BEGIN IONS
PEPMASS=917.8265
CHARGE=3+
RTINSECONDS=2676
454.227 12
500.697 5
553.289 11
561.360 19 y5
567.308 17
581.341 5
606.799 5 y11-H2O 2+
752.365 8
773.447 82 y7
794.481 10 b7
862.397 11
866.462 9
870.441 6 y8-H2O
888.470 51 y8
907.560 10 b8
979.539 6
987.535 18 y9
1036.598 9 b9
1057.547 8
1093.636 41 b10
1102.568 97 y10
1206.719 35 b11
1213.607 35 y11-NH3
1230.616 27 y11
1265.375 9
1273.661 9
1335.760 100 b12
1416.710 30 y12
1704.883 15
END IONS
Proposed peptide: VKPVQEIIEGIEWQDVDPDLLTSK
Reliability: 99%
Could also be: none close
Formula: C124H199N29O41
Intensity explained: 82%
Backbone bonds with an ion: 12 of 23
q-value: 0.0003
Precursor neutral mass: 2750.458 Da
Order not fixed by the main ion series: V1-I7, P18-D19, L20-K24

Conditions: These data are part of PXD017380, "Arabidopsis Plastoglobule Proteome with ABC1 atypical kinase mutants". Species: Arabidopsis thaliana. The sample: strain: Col-0; time: 2.5 weeks growth; medium: soil, 16 hour photoperiod. Proteolytic enzyme: trypsin. Analysis was carried out on Q Exactive.